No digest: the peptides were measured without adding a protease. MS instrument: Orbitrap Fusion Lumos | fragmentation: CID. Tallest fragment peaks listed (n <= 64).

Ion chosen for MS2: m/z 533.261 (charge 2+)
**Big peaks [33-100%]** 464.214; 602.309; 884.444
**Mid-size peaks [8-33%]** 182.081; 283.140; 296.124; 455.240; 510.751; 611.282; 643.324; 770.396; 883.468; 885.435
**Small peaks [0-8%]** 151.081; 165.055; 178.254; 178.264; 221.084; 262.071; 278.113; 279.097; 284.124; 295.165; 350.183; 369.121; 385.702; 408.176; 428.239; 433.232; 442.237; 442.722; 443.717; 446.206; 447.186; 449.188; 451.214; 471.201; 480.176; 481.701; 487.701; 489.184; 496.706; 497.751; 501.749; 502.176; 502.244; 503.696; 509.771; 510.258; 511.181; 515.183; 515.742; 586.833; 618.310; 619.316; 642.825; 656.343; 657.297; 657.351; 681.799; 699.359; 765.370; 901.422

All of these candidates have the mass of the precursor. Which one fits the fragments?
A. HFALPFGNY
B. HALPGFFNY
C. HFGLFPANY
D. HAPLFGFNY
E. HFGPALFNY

It's C: HFGLFPANY. Ion matches (b and y): 6 for A, 6 for B, 12 for C, 6 for D and 6 for E.

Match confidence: secure, 99%
Explained peaks:
m/z 182.081: y(1)
m/z 278.113: y(2)-H2O
m/z 279.097: y(2)-NH3
m/z 283.140: int(PAN)
m/z 296.124: y(2)
m/z 350.183: b(6) 2+
m/z 385.702: b(7) 2+
m/z 442.722: b(8) 2+
m/z 446.206: y(4)-H2O
m/z 447.186: y(4)-NH3
m/z 455.240: b(4)
m/z 464.214: y(4)
m/z 602.309: b(5)
m/z 611.282: y(5)
m/z 699.359: b(6)
m/z 770.396: b(7)
m/z 884.444: b(8)